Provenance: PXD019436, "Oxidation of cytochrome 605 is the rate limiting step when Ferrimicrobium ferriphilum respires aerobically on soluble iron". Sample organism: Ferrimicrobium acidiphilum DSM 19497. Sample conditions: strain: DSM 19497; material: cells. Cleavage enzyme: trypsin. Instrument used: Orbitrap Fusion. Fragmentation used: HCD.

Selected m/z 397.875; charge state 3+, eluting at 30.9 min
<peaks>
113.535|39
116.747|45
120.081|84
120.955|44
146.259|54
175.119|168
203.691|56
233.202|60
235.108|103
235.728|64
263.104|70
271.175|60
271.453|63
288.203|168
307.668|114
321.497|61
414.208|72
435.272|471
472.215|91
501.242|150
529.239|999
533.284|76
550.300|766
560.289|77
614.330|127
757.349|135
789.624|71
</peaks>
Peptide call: DREAGLDFLR - very strong
Mods: none | Chemical formula: C51H82N16O17 | Monoisotopic mass: 1190.6044 Da | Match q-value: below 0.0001 | Protein's organism: Ferrimicrobium acidiphilum | Neutral mass: 1190.603 Da | Residues whose order the peaks leave open: D1-A4
Peak annotations: {"175.12": "y1", "288.20": "y2", "435.27": "y3", "550.30": "y4", "472.22": "b4", "529.24": "b5", "757.35": "b7", "271.18": "y2-NH3", "501.24": "a5", "235.11": "internal-DF-CO", "263.10": "internal-DF", "414.21": "internal-REAG", "120.08": "imm F"}